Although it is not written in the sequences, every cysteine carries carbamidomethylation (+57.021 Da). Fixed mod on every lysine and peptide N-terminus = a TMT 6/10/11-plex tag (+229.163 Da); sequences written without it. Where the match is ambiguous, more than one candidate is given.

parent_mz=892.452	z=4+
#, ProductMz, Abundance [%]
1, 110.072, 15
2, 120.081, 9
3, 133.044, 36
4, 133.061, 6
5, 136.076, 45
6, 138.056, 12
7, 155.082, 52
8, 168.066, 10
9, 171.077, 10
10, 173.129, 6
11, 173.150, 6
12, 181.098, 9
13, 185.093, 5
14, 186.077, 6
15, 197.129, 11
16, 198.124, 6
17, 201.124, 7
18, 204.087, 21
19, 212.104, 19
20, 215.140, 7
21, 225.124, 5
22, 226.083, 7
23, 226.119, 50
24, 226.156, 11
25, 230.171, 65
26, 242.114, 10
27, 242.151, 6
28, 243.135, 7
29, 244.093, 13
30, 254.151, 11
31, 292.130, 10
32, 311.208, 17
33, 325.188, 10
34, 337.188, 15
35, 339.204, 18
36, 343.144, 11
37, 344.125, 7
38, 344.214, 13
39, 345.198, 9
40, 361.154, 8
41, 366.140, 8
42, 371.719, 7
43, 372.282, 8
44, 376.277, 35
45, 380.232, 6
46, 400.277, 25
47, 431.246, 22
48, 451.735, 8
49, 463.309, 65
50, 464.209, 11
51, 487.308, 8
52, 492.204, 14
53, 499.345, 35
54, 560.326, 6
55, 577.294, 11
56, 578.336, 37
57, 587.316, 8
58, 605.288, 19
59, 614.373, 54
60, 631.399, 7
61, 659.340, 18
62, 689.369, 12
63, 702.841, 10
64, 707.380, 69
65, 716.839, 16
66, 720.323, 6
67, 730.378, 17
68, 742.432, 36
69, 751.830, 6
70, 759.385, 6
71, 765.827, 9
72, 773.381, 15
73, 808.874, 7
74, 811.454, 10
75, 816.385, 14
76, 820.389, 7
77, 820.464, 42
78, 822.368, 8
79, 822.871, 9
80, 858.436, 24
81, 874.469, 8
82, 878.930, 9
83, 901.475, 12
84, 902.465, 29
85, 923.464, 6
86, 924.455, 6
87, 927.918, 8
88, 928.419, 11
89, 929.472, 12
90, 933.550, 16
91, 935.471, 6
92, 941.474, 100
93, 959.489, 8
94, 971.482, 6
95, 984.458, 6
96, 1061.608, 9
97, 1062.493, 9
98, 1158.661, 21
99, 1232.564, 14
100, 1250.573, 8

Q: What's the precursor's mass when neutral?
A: 3565.779 Da, calculated as (m/z − 1.00728) × 4.

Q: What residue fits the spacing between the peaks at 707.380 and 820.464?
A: They sit 113.084 apart, and that matches leucine or isoleucine (L/I) (residue mass 113.084).

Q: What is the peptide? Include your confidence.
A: NSPMAQT(ph)PPCHLPNIPGVTSPGALIEDSK
Match probability: 0.99
Runners-up: none found

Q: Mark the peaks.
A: {"imm. H": 110.072, "imm. C(cam)": 133.044, "int PGA": 226.119, "tag ion": 230.171, "int SPG": 242.114, "int GAL": 242.151, "int PGV": 254.151, "int LPN": 325.188, "int PGAL": 339.204, "b1": 344.214, "y1": 376.277, "b2": 431.246, "y2": 463.309, "int PPCH": 492.204, "y3-H2O": 560.326, "y3": 578.336, "int PPCHL": 605.288, "b4": 659.340, "y4-H2O": 689.369, "y4": 707.380, "b11-H3PO4(2+)": 716.839, "b5": 730.378, "b11(2+)": 765.827, "b12-H3PO4(2+)": 773.381, "y5": 820.464, "b12(2+)": 822.368, "b12(2+) iso1": 822.871, "b6": 858.436, "b14-H3PO4(2+)": 878.930, "b14(2+)": 927.918, "b14(2+) iso1": 928.419, "y6": 933.550, "b15-H3PO4(2+)": 935.471, "b7-H3PO4": 941.474, "b15(2+)": 984.458, "y8": 1061.608, "y9": 1158.661}

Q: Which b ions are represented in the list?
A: b1, b2, b4, b5, b6, b11, b12, b14 and b15.

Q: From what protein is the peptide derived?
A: Eukaryotic translation initiation factor 4E-binding protein 2 (Eif4ebp2, P70445), residues 64 to 92.